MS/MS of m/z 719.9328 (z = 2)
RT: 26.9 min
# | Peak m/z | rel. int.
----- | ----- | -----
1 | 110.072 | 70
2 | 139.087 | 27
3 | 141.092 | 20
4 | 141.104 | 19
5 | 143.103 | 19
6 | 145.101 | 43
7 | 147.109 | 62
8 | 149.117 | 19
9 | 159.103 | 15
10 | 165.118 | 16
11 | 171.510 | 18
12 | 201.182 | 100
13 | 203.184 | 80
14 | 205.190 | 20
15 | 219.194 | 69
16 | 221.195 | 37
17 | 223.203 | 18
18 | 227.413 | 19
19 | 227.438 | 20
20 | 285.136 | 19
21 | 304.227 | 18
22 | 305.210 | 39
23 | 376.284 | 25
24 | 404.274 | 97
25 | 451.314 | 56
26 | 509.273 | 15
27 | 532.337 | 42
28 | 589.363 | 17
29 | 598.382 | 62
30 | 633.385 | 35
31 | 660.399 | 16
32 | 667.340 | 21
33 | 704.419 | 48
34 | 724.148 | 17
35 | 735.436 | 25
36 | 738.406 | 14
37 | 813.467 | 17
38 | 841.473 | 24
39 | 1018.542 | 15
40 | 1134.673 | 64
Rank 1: [+304.2054]-VQTAHFK[+304.2054]
Conf.: high, 99%
Competing matches: n/a
Formula: C52[13C]14H107N17[15N]2O16
Theoretical neutral mass: 1437.8554 Da
Mass error: -3.0 ppm
Bonds covered: 6 of 6
Measured neutral mass: 1437.851 Da
Order taken from the database: none
What each peak is: 110.07 is H immonium, 305.21 is tag ion, 376.28 is a1, 404.27 is b1, 451.31 is y1, 532.34 is b2, 598.38 is y2, 633.39 is b3, 704.42 is b4, 735.44 is y3, 841.47 is b5, 1018.54 is y6-NH3

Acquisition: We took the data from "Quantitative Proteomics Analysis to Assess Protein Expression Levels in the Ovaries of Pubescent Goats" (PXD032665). The analysed material came from Capra hircus. Sample conditions: strain: Anhui white goat; material: ovary; itraq mix: prepubertal and pubertal ovaries. Peptides were produced with trypsin as the protease. The mass spectrometer used for acquisition was Q Exactive HF.